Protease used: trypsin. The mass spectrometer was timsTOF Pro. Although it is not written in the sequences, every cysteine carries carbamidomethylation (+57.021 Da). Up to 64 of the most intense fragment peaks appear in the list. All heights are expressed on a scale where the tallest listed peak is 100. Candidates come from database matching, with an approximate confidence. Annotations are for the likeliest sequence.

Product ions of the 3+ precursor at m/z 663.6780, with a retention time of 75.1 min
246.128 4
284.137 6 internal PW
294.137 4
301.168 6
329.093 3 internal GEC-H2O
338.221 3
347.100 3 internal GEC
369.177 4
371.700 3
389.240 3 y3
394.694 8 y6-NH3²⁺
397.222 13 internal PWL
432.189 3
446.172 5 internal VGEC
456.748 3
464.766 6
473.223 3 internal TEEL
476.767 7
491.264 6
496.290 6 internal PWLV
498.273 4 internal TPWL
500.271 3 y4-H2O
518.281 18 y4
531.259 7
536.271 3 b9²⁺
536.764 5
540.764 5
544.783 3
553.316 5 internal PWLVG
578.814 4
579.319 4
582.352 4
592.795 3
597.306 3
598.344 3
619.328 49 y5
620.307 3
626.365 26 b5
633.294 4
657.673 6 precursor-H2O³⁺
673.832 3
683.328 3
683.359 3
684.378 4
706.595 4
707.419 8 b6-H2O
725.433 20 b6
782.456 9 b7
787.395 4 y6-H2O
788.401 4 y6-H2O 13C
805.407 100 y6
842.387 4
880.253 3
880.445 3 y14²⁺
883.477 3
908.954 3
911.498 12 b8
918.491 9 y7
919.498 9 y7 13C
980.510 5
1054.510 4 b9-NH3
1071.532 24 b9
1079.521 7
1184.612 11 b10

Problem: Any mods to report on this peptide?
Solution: Nope.

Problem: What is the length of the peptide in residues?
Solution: Peptide length = 16 residues.

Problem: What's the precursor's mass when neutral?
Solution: 1988.012 Da, found by subtracting 1.00728 from the m/z and multiplying the difference by 3.

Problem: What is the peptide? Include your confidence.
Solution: KTPWLVGECIWTEELK (prob. 99%)

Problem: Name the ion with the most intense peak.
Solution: The ion at m/z 805.407 is y6, corresponding to the last 6 residues (WTEELK), charge 1+.

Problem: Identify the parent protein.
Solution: Glucosamine-6-phosphate deaminase (nagB, A0A1M5J3R6), residues 273 to 288.

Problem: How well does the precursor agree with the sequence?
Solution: Calculated m/z: 663.6765; error: +2.2 ppm.

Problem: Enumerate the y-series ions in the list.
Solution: y3, y4, y5, y6, y7 and y14.